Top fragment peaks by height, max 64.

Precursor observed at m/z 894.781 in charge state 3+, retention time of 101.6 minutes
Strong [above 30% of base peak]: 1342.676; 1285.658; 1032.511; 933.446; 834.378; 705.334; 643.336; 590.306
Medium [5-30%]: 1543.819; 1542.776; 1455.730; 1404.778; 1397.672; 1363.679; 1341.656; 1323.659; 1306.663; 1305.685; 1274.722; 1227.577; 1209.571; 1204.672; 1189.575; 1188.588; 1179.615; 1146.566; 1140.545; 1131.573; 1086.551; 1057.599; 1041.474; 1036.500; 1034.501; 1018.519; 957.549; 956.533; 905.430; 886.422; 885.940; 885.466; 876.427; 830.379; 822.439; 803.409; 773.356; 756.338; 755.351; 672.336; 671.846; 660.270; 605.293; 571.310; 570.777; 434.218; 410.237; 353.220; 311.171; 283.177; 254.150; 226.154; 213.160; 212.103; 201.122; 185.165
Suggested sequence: IGQNC[Carbamidomethyl]SIGPNVSLGPGVVVEDGVC[Carbamidomethyl]VR
Estimated probability: 99%
Modifications: carbamidomethylation on C5 and carbamidomethylation on C24
Elemental formula: C112H188N34O38S2
Matched intensity: 64%
Fragment annotation: 1032.51 = y_9, 933.45 = y_8, 834.38 = y_7, 1285.66 = y_12, 643.34 = y_12 2+, 1342.68 = y_13, 590.31 = y_5, 705.33 = y_6, 773.36 = b_7, 434.22 = y_3, 254.15 = int(PGV), 1140.55 = b_11, 212.10 = int(PN), 1397.67 = b_14, 671.85 = y_13 2+, 1209.57 = b_12-H2O, 311.17 = int(PNV), 1131.57 = y_10, 1188.59 = y_11, 756.34 = b_7-NH3, 1041.47 = b_10, 755.35 = b_7-H2O, 1227.58 = b_12, 660.27 = b_6, 201.12 = int(SI), 1542.78 = y_15, 353.22 = int(PGVV), 830.38 = b_8

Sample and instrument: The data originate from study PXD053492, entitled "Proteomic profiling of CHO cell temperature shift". The sample originates from Cricetulus griseus. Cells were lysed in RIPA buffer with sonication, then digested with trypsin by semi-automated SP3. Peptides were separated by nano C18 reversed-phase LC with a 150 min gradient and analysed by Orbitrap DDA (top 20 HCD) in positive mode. Conditions of this sample: strain: CHO-K1 (monoclonal antibody producing); material: cells; medium: SFM-II; treatment: 37 °C (no shift). The digesting enzyme was trypsin. Instrument: Orbitrap Eclipse (fragmentation by HCD).